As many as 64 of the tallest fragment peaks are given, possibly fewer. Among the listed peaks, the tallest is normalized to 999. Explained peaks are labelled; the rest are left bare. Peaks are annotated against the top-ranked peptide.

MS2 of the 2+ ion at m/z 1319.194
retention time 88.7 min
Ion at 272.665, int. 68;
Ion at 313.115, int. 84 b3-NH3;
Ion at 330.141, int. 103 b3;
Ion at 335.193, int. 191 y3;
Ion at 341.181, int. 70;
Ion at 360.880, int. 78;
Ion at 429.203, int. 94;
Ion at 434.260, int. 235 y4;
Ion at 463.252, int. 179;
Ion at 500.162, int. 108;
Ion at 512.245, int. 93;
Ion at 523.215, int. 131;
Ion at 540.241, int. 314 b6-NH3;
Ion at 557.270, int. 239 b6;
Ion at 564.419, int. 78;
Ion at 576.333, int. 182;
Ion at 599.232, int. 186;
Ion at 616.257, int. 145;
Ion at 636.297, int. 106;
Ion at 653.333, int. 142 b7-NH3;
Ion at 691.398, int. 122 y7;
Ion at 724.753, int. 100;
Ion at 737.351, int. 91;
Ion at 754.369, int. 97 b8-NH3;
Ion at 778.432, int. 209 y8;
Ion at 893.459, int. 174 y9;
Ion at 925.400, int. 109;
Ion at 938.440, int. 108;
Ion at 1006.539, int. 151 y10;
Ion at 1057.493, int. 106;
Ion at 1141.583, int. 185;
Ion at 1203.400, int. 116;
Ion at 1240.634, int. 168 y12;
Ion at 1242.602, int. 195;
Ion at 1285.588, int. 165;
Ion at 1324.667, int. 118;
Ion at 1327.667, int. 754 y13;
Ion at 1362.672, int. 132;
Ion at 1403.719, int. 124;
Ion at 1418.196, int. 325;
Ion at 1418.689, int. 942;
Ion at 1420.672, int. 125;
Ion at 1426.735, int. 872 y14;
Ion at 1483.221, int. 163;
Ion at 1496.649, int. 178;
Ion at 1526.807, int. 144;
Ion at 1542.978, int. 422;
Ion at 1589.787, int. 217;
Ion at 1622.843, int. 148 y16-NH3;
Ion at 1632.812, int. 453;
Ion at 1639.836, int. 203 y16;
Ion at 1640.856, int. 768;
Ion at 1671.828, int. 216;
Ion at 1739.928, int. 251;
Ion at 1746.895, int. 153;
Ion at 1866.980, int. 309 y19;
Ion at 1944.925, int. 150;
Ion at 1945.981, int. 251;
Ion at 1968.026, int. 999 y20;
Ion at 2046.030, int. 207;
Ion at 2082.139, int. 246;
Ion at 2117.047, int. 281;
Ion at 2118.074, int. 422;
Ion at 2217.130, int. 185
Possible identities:
1. NNTGGIITGAVNVVSSFIDSGTVVSTK: very strong
Modifications: none
Theoretical neutral mass: 2636.3657 Da
Share of listed intensity explained: 38%
Cleavages seen: 14 of 26
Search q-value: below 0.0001

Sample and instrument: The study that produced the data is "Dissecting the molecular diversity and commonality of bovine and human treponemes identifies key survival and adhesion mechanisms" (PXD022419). The sample: organism: Treponema phagedenis; material: cell pellet. enzyme=trypsin. Instrument: Q Exactive.